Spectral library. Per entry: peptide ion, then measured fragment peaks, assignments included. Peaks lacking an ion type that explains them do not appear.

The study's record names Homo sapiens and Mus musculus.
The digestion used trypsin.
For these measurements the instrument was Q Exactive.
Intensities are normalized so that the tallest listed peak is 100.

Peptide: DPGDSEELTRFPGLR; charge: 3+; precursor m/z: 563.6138
Mz 120.081 Int 31.0 [immonium F]
Mz 127.086 Int 2.3 [int PG-CO]
Mz 143.118 Int 2.4 [int GL-CO]
Mz 155.081 Int 3.7 [int PG]
Mz 158.092 Int 3.2 [y1-NH3]
Mz 171.113 Int 2.7 [int GL]
Mz 175.119 Int 11.3 [y1]
Mz 185.092 Int 38.3 [a2]
Mz 195.076 Int 3.6 [b2-H2O]
Mz 213.087 Int 19.9 [b2]
Mz 252.097 Int 5.1 [b3-H2O]
Mz 270.108 Int 9.7 [b3]
Mz 367.124 Int 2.3 [b4-H2O]
Mz 385.136 Int 4.8 [b4]
Mz 423.750 Int 3.7 [y7^2]
Mz 442.279 Int 4.7 [y4]
Mz 480.293 Int 8.6 [y8^2]
Mz 525.270 Int 41.7 [y14^3]
Mz 544.814 Int 13.9 [y9^2]
Mz 557.610 Int 2.7 [precursor-H2O^3]
Mz 589.344 Int 3.9 [y5]
Mz 609.335 Int 13.5 [y10^2]
Mz 652.851 Int 40.4 [y11^2]
Mz 701.353 Int 2.6 [y12-H2O^2]
Mz 710.364 Int 27.0 [y12^2]
Mz 729.873 Int 5.3 [y13-H2O^2]
Mz 738.875 Int 100.0 [y13^2]
Mz 787.398 Int 4.9 [y14^2]
Mz 829.475 Int 3.0 [y7-NH3]
Mz 942.548 Int 2.1 [y8-NH3]
Match confidence: firm

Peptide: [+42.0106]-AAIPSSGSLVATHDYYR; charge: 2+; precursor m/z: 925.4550
Mz 136.076 Int 11.4 [immonium Y]
Mz 157.097 Int 6.2 [a2]
Mz 175.119 Int 10.1 [y1]
Mz 185.092 Int 28.4 [b2]
Mz 201.124 Int 2.9 [int SL]
Mz 254.114 Int 4.0 [int PSS-H2O]
Mz 270.181 Int 24.9 [a3]
Mz 272.125 Int 2.5 [int PSS]
Mz 298.176 Int 20.7 [b3]
Mz 329.148 Int 2.2 [int PSSG]
Mz 416.178 Int 3.9 [int PSSGS]
Mz 501.244 Int 10.0 [y3]
Mz 529.261 Int 5.4 [int PSSGSL]
Mz 616.269 Int 5.4 [y4]
Mz 684.829 Int 5.4 [y12^2]
Mz 728.351 Int 4.8 [y13^2]
Mz 753.325 Int 6.8 [y5]
Mz 767.867 Int 7.8 [y14-H2O^2]
Mz 776.872 Int 65.1 [y14^2]
Mz 833.418 Int 2.0 [y15^2]
Mz 833.913 Int 2.3 [y15^2 13C]
Mz 854.379 Int 10.4 [y6]
Mz 1024.483 Int 16.0 [y8]
Mz 1137.574 Int 6.4 [y9]
Mz 1281.622 Int 9.0 [y11]
Mz 1368.646 Int 5.4 [y12]
Mz 1455.685 Int 7.2 [y13]
Mz 1534.737 Int 4.2 [y14-H2O]
Mz 1535.714 Int 5.2 [y14-NH3]
Mz 1552.738 Int 100.0 [y14]
Match confidence: firm